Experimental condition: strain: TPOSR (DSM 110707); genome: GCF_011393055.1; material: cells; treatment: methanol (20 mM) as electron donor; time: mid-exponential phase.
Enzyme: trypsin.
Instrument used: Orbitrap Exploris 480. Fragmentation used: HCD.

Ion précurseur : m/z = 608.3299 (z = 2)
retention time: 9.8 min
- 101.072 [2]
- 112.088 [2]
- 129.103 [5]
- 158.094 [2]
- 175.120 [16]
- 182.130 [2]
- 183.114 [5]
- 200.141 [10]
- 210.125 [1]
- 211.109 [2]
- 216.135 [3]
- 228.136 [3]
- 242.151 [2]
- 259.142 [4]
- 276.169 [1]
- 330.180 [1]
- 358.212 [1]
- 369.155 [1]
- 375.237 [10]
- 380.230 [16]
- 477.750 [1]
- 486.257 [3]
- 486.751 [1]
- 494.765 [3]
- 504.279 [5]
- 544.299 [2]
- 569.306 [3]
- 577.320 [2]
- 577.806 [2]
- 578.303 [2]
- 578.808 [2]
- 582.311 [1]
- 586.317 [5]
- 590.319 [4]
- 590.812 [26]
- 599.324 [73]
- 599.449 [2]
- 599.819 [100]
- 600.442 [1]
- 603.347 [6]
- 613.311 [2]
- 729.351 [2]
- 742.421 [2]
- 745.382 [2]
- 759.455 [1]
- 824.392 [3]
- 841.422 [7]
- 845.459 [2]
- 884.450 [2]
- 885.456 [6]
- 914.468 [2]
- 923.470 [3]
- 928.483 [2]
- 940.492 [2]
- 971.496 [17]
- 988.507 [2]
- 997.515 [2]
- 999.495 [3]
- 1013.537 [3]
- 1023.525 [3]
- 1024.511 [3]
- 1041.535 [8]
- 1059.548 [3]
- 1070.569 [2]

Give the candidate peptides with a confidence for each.
QVGGDRVEVTR
How sure: very high

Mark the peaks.
175.120,y_1
276.169,y_2
375.237,y_3
504.279,y_4
603.347,y_5
759.455,y_6
380.230,y_6++
494.765,y_9++
544.299,y_10++
228.136,b_2
613.311,b_6
841.422,b_8
940.492,b_9
1041.535,b_10
158.094,y_1-NH3
259.142,y_2-NH3
358.212,y_3-NH3
742.421,y_6-NH3
914.468,y_8-NH3
971.496,y_9-NH3
486.257,y_9-NH3++
1070.569,y_10-NH3
210.125,b_2-H2O
211.109,b_2-NH3
824.392,b_8-NH3
923.470,b_9-NH3
1023.525,b_10-H2O
1024.511,b_10-NH3
101.072,a_1
200.141,a_2
599.324,precursor-H2O++
599.819,precursor-NH3++
112.088,imm(R-NH3)

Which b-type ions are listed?
b2, b6, b8, b9 and b10.